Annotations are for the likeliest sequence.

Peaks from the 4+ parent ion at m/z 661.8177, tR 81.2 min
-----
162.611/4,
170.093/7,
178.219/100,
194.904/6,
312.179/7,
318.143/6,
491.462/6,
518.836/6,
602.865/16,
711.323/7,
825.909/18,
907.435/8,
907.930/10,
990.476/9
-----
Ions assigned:
ion	m/z
y2	312.179
y7	990.476
y13++	825.909
y14++	907.435
y14++ isotope	907.930
Match: NMLTEELYGNTFQLYK(+114.04)SADHR - 0.60
Measured neutral mass: 2643.242 Da

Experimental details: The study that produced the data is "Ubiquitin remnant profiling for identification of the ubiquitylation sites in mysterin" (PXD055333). Source organism: Homo sapiens. The study maps ubiquitylation sites in the ubiquitin ligase mysterin by ubiquitin remnant (K-ε-GG) profiling. HEK293T cells transiently expressed FLAG-tagged wild-type mysterin or its RING finger, RZ finger, ATPase, or combined mutants, or an empty mock control, each in duplicate. Sample conditions: strain: HEK293T; material: cells; genotype: mysterin wild type overexpression; extract: K-ε-GG ubiquitin remnant peptide enrichment. Proteolysis: trypsin. Mass spectrometer: Orbitrap Fusion Lumos. Fragmentation method: HCD.